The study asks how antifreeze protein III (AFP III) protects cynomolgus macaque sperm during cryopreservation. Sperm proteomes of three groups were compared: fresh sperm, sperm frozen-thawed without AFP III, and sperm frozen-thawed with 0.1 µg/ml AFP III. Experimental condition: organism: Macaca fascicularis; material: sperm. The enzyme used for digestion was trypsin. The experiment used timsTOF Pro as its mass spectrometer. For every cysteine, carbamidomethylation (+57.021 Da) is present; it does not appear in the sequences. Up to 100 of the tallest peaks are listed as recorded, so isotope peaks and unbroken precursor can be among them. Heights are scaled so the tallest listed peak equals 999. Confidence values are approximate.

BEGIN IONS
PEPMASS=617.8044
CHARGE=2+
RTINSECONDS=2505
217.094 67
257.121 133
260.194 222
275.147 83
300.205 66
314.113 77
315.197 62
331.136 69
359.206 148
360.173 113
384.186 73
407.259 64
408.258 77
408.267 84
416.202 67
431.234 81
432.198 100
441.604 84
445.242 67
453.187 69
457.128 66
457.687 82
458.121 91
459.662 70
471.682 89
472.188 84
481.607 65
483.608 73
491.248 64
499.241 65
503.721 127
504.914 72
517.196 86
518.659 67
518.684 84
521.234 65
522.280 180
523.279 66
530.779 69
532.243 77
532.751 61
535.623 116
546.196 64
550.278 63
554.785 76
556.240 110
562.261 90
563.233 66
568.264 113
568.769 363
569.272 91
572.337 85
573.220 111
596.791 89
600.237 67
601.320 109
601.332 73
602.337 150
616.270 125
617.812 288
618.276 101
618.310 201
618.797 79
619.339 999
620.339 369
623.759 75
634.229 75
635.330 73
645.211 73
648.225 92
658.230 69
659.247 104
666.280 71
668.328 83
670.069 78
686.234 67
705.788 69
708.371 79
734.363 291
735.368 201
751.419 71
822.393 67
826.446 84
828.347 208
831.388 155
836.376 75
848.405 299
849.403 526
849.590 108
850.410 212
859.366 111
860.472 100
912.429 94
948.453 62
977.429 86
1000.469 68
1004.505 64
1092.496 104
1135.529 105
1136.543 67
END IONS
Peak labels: 260.194 y2, 407.259 y3, 568.264 y10 2+, 601.332 y5-H2O, 734.363 y6, 735.368 y6 M+1, 828.347 b8, 848.405 y7, 1135.529 y10
Best candidate: VAS(-h2o)FNDPDFLK, high
Mods: dehydration on S3
Formula: C58H83N13O17
Calculated monoisotopic mass: 1233.6030 Da
Matched intensity: 13%
Backbone bonds with an ion: 5 of 10
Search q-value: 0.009